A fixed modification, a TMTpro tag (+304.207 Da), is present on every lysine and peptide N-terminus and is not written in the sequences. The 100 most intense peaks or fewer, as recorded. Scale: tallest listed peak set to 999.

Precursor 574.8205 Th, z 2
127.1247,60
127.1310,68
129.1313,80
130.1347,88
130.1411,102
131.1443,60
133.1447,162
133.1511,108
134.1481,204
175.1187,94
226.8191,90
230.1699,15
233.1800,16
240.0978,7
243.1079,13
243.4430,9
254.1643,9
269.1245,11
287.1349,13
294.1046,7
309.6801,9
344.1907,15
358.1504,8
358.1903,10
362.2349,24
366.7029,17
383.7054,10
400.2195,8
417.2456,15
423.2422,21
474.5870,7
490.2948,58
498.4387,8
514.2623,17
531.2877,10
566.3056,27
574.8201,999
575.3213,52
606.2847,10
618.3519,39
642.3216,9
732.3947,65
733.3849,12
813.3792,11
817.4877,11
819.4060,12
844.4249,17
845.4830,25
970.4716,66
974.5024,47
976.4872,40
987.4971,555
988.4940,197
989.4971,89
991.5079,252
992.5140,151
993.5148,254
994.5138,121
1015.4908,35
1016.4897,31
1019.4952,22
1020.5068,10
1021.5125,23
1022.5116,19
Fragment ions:
m/z 127.1247: tag reporter
m/z 127.1310: tag reporter
m/z 129.1313: tag reporter
m/z 130.1347: tag reporter
m/z 130.1411: tag reporter
m/z 131.1443: tag reporter
m/z 133.1447: tag reporter
m/z 133.1511: tag reporter
m/z 134.1481: tag reporter
m/z 175.1187: y1
m/z 287.1349: y2-NH3
m/z 362.2349: b1
m/z 400.2195: y3-NH3
m/z 417.2456: y3
m/z 490.2948: b2
m/z 514.2623: y4-NH3
m/z 531.2877: y4
m/z 566.3056: p-NH3^2
m/z 574.8201: p^2
m/z 575.3213: p^2+i
m/z 618.3519: b3
m/z 642.3216: y5-NH3
m/z 732.3947: b4
m/z 817.4877: a5
m/z 845.4830: b5
Candidates, best first: {"GQQNLER": "very strong"}
Modifications: only the fixed ones
Calculated monoisotopic mass: 1147.6270 Da
Bond coverage: 6 of 6
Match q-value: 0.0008
Measured neutral mass: 1147.626 Da
Residues whose order the peaks leave open: none

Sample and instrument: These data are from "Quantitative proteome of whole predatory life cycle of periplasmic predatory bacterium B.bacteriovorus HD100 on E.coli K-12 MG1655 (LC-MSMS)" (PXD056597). The specimen is from Bdellovibrio bacteriovorus HD100. Sample details: strain: HD100 and K-12 MG1655; material: cell pellet; genotype: wild type; medium: Ca/HEPES buffer. Peptides were generated by digestion with trypsin. These spectra were measured on Orbitrap Fusion Lumos.